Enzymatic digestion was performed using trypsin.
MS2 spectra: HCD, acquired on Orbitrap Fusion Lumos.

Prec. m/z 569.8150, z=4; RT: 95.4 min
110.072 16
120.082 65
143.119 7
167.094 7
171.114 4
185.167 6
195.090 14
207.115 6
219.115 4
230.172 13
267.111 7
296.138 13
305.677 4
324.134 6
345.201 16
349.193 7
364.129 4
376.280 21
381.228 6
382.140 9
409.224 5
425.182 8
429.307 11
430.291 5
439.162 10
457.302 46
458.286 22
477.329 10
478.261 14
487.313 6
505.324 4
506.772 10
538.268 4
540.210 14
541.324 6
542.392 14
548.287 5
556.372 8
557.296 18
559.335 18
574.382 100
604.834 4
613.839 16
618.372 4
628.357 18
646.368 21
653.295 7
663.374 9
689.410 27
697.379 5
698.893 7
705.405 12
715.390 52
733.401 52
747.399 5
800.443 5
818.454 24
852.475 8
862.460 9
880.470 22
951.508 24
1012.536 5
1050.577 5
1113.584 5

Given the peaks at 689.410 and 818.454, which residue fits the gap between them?
Difference 129.044, in line with glutamate (E) (residue mass 129.043).

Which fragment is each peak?
110.072: imm. H | 120.082: imm. F | 143.119: int. AV-CO | 167.094: int. GH-CO | 171.114: int. AV | 195.090: int. GH | 219.115: int. FA | 230.172: tag ion | 267.111: int. HE | 296.138: int. TGH | 324.134: int. GHE | 345.201: b1 | 364.129: int. HED-H2O | 376.280: y1 | 382.140: int. HED | 409.224: int. ITGH | 425.182: int. TGHE | 430.291: a2 | 439.162: int. GHED | 458.286: b2 | 477.329: y2 | 478.261: y6^2 | 506.772: y7^2 | 541.324: b3-H2O | 548.287: y8-H2O^2 | 556.372: y3-H2O | 557.296: y8^2 | 559.335: b3 | 574.382: y3 | 604.834: y9-H2O^2 | 613.839: y9^2 | 618.372: a4 | 628.357: b4-H2O | 646.368: b4 | 663.374: y10^2 | 689.410: y4 | 698.893: y11^2 | 705.405: a5 | 715.390: b5-H2O | 733.401: b5 | 800.443: y5-H2O | 818.454: y5 | 852.475: a6 | 862.460: b6-H2O | 880.470: b6 | 951.508: b7 | 1012.536: y7 | 1050.577: b8 | 1113.584: y8

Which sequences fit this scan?
(tmt)-DLTSSFAVITGHEDPTK(tmt)
Conf.: almost certain, 99%

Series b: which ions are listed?
b1, b2, b3, b4, b5, b6, b7 and b8.